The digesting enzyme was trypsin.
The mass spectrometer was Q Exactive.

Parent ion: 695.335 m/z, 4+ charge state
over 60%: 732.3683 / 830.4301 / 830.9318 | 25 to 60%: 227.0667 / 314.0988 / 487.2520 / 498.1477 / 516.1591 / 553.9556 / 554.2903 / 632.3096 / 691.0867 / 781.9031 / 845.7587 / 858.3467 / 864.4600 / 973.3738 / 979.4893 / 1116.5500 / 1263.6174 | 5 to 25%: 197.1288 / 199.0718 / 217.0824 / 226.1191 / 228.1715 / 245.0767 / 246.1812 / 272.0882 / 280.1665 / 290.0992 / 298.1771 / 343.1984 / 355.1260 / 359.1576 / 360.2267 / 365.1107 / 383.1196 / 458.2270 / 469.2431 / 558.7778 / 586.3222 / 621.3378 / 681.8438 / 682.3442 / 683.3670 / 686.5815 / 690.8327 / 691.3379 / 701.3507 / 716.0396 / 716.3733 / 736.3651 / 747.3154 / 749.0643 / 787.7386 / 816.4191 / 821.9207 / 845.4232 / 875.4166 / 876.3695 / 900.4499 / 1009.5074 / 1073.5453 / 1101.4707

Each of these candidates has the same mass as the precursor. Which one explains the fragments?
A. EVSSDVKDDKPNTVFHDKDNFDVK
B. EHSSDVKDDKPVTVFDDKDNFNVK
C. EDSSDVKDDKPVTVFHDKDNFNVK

C; EDSSDVKDDKPVTVFHDKDNFNVK. In terms of matched b and y ions, the counts are 2 for A, 6 for B and 23 for C.

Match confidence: secure
Labelled peaks:
mz,ion
197.1288,int. PV
217.0824,a2
227.0667,b2-H2O
228.1715,y2-H2O
245.0767,b2
246.1812,y2
272.0882,int. DSS-H2O
280.1665,int. PVT-H2O
290.0992,int. DSS
298.1771,int. PVT
314.0988,b3-H2O
343.1984,y3-NH3
359.1576,int. KDD
360.2267,y3
458.2270,int. DVKD
487.2520,int. KDDK
516.1591,b5-H2O
553.9556,y14+++
554.2903,y14+++ isotope
558.7778,y9++
621.3378,y5
632.3096,y10++
681.8438,y11++
682.3442,y11++ isotope
690.8327,precursor-H2O++++
691.0867,precursor-NH3++++
691.3379,precursor-NH3++++ isotope
716.0396,y18+++
716.3733,y18+++ isotope
732.3683,y12++
736.3651,y6
749.0643,y19+++
781.9031,y13++
816.4191,y21+++
821.9207,y14-NH3++
830.4301,y14++
830.9318,y14++ isotope
845.4232,y22+++
858.3467,b8-H2O
864.4600,y7
876.3695,b8
973.3738,b9-H2O
979.4893,y8
1009.5074,y17++
1073.5453,y18++
1101.4707,b10-H2O
1116.5500,y9
1263.6174,y10